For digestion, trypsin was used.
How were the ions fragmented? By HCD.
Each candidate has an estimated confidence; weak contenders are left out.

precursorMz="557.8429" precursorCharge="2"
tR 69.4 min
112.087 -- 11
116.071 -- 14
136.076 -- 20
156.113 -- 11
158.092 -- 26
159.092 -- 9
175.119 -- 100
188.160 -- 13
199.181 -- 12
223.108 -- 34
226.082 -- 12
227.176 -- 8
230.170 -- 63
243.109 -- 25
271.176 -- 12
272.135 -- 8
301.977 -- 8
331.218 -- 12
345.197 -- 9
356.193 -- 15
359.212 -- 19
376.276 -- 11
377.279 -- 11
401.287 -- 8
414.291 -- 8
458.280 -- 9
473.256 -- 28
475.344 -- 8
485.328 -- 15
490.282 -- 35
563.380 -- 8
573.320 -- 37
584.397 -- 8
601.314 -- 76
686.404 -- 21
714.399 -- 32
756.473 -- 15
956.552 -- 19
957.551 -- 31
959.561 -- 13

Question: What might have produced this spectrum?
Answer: [+229.1629]-ENQLLLR
How sure: confident, 99%
Alternative assignments: n/a

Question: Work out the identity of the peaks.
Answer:
mz,ion
112.087,Imm-R-NH3
158.092,y1-NH3
175.119,y1
199.181,int. LL-CO
227.176,int. LL
230.170,intact tag
243.109,int. NQ
271.176,y2-NH3
331.218,a1
356.193,int. NQL
359.212,b1
401.287,y3
473.256,b2
573.320,a3
601.314,b3
686.404,a4
714.399,b4
756.473,y6

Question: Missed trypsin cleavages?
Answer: The peptide contains none.

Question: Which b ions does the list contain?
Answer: b1, b2, b3 and b4.